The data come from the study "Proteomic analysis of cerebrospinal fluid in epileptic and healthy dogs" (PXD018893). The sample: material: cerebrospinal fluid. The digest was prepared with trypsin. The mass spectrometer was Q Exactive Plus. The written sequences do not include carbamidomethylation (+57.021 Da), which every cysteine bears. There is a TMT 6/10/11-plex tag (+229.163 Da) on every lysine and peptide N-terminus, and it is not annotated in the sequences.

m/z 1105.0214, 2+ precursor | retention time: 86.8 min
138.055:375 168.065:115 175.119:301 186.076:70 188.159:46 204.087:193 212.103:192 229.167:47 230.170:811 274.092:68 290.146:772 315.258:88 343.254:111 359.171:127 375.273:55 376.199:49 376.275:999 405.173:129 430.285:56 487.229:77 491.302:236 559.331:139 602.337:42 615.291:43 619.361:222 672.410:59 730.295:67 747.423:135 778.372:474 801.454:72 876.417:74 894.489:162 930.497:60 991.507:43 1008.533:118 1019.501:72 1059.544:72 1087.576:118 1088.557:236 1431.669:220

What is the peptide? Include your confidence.
ISEIEEEQEDPYLN[+0.9840]DR
Certainty: 99%
Runners-up: nothing close

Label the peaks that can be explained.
[(175.119, "y(1)"), (230.170, "cleaved tag"), (290.146, "y(2)"), (315.258, "a(1)"), (343.254, "b(1)"), (405.173, "y(3)"), (430.285, "b(2)"), (559.331, "b(3)"), (672.410, "b(4)"), (778.372, "y(6)"), (801.454, "b(5)"), (930.497, "b(6)"), (1059.544, "b(7)"), (1431.669, "b(10)")]